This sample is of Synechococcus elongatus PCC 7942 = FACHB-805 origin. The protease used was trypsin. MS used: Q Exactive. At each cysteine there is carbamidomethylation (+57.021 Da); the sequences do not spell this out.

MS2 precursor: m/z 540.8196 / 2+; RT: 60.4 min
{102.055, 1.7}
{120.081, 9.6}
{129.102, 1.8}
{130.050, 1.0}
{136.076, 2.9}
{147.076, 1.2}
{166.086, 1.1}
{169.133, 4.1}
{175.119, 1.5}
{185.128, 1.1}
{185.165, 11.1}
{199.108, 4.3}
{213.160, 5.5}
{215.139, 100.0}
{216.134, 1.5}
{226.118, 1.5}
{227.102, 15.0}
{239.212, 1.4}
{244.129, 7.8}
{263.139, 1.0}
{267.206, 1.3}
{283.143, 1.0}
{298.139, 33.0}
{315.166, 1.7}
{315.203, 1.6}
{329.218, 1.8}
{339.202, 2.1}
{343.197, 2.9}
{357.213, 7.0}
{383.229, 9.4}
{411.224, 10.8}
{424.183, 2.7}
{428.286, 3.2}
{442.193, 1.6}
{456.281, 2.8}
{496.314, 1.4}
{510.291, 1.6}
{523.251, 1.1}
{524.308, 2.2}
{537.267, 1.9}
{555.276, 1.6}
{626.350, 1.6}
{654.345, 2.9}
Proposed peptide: IVSGVPEAIPV, toss-up
Peak labels:
{102.055, 1.7} (imm(E))
{120.081, 9.6} (unassigned)
{129.102, 1.8} (unassigned)
{130.050, 1.0} (unassigned)
{136.076, 2.9} (unassigned)
{147.076, 1.2} (unassigned)
{166.086, 1.1} (unassigned)
{169.133, 4.1} (unassigned)
{175.119, 1.5} (unassigned)
{185.128, 1.1} (int AI)
{185.165, 11.1} (a2)
{199.108, 4.3} (int PE-CO)
{213.160, 5.5} (b2)
{215.139, 100.0} (y2)
{216.134, 1.5} (unassigned)
{226.118, 1.5} (int VSG-H2O)
{227.102, 15.0} (int PE)
{239.212, 1.4} (unassigned)
{244.129, 7.8} (int VSG)
{263.139, 1.0} (unassigned)
{267.206, 1.3} (unassigned)
{283.143, 1.0} (unassigned)
{298.139, 33.0} (int PEA)
{315.166, 1.7} (unassigned)
{315.203, 1.6} (unassigned)
{329.218, 1.8} (a4)
{339.202, 2.1} (b4-H2O)
{343.197, 2.9} (int VSGV)
{357.213, 7.0} (b4)
{383.229, 9.4} (unassigned)
{411.224, 10.8} (int PEAI)
{424.183, 2.7} (unassigned)
{428.286, 3.2} (a5)
{442.193, 1.6} (unassigned)
{456.281, 2.8} (b5)
{496.314, 1.4} (unassigned)
{510.291, 1.6} (y5-H2O)
{523.251, 1.1} (unassigned)
{524.308, 2.2} (unassigned)
{537.267, 1.9} (unassigned)
{555.276, 1.6} (unassigned)
{626.350, 1.6} (unassigned)
{654.345, 2.9} (unassigned)